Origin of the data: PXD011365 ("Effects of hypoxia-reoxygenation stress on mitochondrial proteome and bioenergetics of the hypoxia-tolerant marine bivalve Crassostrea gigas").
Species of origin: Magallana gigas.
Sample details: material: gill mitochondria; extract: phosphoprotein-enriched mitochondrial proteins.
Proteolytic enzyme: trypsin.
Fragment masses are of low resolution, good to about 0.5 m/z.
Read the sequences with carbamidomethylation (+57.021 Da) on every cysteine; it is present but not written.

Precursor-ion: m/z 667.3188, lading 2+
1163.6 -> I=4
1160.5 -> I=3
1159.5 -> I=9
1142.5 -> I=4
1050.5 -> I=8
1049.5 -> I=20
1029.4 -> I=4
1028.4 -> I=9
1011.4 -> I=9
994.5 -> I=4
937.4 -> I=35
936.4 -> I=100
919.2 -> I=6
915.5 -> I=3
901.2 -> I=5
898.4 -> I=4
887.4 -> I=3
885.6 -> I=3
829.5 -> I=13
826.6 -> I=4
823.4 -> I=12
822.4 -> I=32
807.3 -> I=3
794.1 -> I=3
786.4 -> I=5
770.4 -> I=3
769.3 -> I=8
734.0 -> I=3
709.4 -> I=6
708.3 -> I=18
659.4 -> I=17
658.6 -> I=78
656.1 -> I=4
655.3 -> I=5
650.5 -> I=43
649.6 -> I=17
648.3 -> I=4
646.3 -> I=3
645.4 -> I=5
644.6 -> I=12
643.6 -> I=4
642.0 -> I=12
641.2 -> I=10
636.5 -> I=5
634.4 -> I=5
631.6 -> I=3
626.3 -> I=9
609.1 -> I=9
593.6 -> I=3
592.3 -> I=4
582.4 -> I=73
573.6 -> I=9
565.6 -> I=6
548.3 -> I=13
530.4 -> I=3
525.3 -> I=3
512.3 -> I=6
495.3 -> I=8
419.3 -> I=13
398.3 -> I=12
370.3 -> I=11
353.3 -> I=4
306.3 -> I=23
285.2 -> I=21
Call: GLNINNCEIMR (99%)
Modified residues: only the fixed ones
Chemical formula: C53H92N18O18S2
Theoretical neutral mass: 1332.6278 Da
Precursor mass error: -3.6 ppm
Share of listed intensity explained: 71%
Backbone bonds with an ion: 9 of 10
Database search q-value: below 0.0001
Order taken from the database: G1-L2
Ions assigned: b3 = 285.2, y2 = 306.3, a4 = 370.3, b4 = 398.3, y3 = 419.3, b5-NH3 = 495.3, b5 = 512.3, y8++ = 525.3, y4 = 548.3, y9++ = 582.4, b6 = 626.3, prec-H2O++ = 658.6, y5 = 708.3, y5 M+1 = 709.4, b7-NH3 = 769.3, b7-NH3 M+1 = 770.4, b7 = 786.4, y6 = 822.4, y6 M+1 = 823.4, a8 = 887.4, b8-NH3 = 898.4, b8 = 915.5, y7 = 936.4, y7 M+1 = 937.4, b9-NH3 = 1011.4, b9 = 1028.4, b9 M+1 = 1029.4, y8 = 1049.5, y8 M+1 = 1050.5, b10-NH3 = 1142.5, b10 = 1159.5, b10 M+1 = 1160.5, y9 = 1163.6